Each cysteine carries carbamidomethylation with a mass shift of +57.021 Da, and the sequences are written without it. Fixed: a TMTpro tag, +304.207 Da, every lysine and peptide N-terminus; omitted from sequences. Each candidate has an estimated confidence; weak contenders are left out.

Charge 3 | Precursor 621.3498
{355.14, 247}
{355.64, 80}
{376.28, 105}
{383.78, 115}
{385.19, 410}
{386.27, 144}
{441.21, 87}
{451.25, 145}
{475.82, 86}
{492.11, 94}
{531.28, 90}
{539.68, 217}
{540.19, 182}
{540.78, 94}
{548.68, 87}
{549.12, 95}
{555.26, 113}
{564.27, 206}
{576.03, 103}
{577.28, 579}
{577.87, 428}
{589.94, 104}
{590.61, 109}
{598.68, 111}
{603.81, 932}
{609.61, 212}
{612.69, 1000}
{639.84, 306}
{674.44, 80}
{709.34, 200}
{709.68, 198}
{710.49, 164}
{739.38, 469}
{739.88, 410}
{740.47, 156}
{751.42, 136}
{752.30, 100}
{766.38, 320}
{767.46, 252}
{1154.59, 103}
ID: FTVVESEGPGGLPLR
Posterior probability: 0.99
Other possibilities: none
Elemental formula: C78[13C]7H137N19[15N]2O25
Precursor error: +0.3 ppm
Explained intensity: 33%
Bonds covered: 6 of 14
Source protein: Aminopeptidase N (KY5_1178, A0A291Q3X4)
Protein positions: 245-259
Neutral mass: 1861.028 Da
Ion assignments:
ion	m/z
y7^2	355.14
b4^2	376.28
y8^2	383.78
y3	385.19
y3 iso1	386.27
y10^2	492.11
b7^2	549.12
y5	555.26
b8^2	577.28
y7	709.34
b12^2	739.38
b4	751.42
y8	766.38

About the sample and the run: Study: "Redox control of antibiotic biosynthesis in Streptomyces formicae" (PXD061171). Source organism: Streptomyces formicae. Recorded for this sample: material: whole-cell biomass; medium: SFM agar; time: 5 days growth. Digestion of the proteins employed trypsin. The spectra come from Orbitrap Eclipse, and fragmentation was by CID. Fragment tolerance: 0.5 m/z.